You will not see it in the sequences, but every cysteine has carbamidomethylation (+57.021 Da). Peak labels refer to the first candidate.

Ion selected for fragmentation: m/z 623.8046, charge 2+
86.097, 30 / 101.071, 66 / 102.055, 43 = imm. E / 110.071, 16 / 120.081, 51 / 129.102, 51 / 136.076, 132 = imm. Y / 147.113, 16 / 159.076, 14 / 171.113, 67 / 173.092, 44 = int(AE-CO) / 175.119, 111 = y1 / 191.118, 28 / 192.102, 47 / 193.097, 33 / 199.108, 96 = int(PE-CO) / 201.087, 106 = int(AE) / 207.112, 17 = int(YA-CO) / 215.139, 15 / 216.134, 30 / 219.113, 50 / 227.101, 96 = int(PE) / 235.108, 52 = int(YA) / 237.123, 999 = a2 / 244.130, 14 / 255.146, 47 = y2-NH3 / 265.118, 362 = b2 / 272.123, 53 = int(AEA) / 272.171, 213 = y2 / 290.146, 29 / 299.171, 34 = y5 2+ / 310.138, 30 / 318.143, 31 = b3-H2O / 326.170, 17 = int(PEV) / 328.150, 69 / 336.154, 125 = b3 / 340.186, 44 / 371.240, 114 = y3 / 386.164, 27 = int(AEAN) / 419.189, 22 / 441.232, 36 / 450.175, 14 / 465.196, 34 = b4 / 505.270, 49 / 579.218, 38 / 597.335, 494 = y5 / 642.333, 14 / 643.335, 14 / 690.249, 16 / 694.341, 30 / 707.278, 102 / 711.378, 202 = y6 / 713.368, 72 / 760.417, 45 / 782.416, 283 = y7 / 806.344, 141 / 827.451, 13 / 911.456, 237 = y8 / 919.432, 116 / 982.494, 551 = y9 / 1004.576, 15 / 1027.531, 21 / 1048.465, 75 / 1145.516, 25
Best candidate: TYAEANPEVPR
Match confidence: 99%
Calculated monoisotopic mass: 1245.5990 Da
Mass error: -3.5 ppm
Matched intensity: 74%
Bond coverage: 8 of 10
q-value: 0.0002
Observed mass: 1245.595 Da
Order taken from the database: T1-Y2, P7-E8

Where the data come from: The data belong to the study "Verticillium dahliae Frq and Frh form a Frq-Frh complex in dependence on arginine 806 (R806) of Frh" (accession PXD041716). Taxon: Verticillium dahliae JR2. Sample details: strain: JR2; material: mycelium; medium: simulated xylem medium; time: 2 days; extract: GFP pull-down eluate. Proteins were proteolysed with trypsin. Acquired on Q Exactive HF. The software merged each recognised isotope cluster into one peak at charge 1.